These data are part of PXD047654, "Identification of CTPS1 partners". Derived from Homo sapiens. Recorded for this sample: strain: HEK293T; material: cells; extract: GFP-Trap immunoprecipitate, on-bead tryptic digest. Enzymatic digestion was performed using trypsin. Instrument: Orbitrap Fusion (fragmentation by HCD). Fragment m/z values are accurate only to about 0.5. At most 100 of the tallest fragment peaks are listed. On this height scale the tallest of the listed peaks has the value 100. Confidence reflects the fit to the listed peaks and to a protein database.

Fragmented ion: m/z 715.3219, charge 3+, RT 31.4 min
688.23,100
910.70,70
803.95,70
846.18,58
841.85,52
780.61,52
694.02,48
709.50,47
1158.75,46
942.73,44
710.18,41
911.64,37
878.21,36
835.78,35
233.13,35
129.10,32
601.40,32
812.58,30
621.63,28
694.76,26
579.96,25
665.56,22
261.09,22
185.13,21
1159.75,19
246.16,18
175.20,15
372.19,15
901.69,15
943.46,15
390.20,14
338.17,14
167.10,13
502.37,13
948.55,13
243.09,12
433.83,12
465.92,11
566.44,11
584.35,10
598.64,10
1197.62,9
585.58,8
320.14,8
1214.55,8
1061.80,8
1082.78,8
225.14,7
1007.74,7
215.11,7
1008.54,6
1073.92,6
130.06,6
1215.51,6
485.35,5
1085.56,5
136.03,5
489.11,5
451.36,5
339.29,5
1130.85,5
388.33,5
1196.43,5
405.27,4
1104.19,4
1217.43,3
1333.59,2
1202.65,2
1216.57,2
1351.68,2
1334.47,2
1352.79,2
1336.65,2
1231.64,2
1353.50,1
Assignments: parent-18^3 709.50, y15^2 942.73, y14^2 878.21, a2 233.13, y13^2 812.58, y5 665.56, b2 261.09, y1 175.20, b3-18 372.19, b3 390.20, b8 948.55, b2-18 243.09, y7^2 or b8-18^2 465.92, y4 566.44, y9^2 or b10-18^2 598.64, b10 1214.55, b10 iso1 1215.51, b9 1085.56, b11-18 1333.59, b11 1351.68, b11-18 iso1 1334.47
Peptide: EMEMEAARHEHQVM[Oxidation]LMR
Confidence: 65%
Competing matches: EMEMEAARHEHQVMLM[Oxidation]R 35%
Too few site-determining ions to place the modification firmly.
Protein match: Non-POU domain-containing octamer-binding protein (NONO, Q15233) | Residues: 297-313 | Measured neutral mass: 2142.944 Da